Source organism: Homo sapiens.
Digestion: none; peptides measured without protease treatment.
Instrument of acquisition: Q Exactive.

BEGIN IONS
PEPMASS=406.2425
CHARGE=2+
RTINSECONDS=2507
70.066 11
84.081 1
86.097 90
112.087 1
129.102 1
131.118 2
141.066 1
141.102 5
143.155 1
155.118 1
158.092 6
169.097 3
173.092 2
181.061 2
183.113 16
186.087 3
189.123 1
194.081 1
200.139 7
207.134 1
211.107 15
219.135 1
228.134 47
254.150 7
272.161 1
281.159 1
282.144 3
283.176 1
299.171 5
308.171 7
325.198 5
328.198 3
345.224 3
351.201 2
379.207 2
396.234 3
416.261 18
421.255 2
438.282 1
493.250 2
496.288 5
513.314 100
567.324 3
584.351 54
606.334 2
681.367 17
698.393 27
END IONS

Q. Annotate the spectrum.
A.
  189.123 y2
  345.224 y3
  416.261 y4
  513.314 y5
  584.351 y6
  698.393 y7
  228.134 b2
  299.171 b3
  328.198 y3-NH3
  496.288 y5-NH3
  567.324 y6-NH3
  681.367 y7-NH3
  211.107 b2-NH3
  281.159 b3-H2O
  282.144 b3-NH3
  606.334 b6-NH3
  200.139 a2
  141.102 int AP-CO
  158.092 int NA-CO
  169.097 int AP
  186.087 int NA
  325.198 int PAR
  396.234 int APAR
  438.282 int PARL
  70.066 imm P
  86.097 imm L/I
  112.087 imm R-NH3

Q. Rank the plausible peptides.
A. LNAPARLG
Chance of being right: 99%

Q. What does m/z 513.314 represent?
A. m/z 513.314: y5, the last 5 residues (PARLG), charge 1+.

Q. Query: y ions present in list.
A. y2, y3, y4, y5, y6 and y7.

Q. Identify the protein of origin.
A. Ameloblastin (AMBN, Q9NP70), residues 251 to 258.

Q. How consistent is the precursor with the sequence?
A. By calculation the m/z is 406.2429, which means an error of -0.9 ppm.